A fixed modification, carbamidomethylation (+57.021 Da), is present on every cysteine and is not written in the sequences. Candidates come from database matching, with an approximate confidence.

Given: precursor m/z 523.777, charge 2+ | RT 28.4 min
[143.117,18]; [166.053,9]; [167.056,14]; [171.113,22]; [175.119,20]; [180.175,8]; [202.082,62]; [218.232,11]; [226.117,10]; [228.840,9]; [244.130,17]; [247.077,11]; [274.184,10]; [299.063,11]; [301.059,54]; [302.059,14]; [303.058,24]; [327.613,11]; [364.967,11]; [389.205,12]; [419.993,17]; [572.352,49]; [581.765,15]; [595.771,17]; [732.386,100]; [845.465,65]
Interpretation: SNICANIVR
Reliability: 0.90
Other contenders: none in contention
Molecular formula: C42H75N15O14S
Intensity explained: 49%
Cleavages seen: 5 of 8
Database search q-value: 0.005
Precursor neutral mass: 1045.539 Da
Annotated peaks:
175.119 y1
202.082 b2
274.184 y2
572.352 y5
732.386 y6
845.465 y7

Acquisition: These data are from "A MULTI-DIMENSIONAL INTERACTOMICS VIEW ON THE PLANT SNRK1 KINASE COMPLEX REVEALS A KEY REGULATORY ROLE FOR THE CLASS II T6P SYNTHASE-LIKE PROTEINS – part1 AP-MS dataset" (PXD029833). The sample was sourced from Arabidopsis thaliana. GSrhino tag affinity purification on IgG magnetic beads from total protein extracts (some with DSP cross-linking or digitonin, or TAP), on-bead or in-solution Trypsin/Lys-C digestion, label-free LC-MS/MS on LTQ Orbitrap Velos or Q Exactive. Cleavage enzyme: trypsin.